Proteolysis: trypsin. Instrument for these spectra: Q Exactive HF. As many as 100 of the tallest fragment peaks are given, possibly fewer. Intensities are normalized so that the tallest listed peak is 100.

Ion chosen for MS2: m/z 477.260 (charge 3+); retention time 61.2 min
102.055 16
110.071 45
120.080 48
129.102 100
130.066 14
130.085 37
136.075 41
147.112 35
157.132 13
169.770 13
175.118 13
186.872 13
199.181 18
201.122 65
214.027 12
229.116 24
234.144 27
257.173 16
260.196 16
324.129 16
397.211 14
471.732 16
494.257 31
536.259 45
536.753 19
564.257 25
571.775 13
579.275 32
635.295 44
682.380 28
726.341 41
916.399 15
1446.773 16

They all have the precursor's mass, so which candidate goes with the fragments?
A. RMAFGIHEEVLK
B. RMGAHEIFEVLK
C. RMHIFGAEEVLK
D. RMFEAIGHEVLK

The answer is D. b and y ions matched: 4 for A, 4 for B, 4 for C and 7 for D.

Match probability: 0.99
Fragment ions:
mz,ion
147.112,y1 +K
260.196,y2 +L
682.380,y6
564.257,b4
635.295,b5 +A
471.732,b8^2+ +IGH
536.259,b9^2+ +E
129.102,y1-18
130.085,y1-17
324.129,internal GHE
102.055,imm. E
110.071,imm. H
120.080,imm. F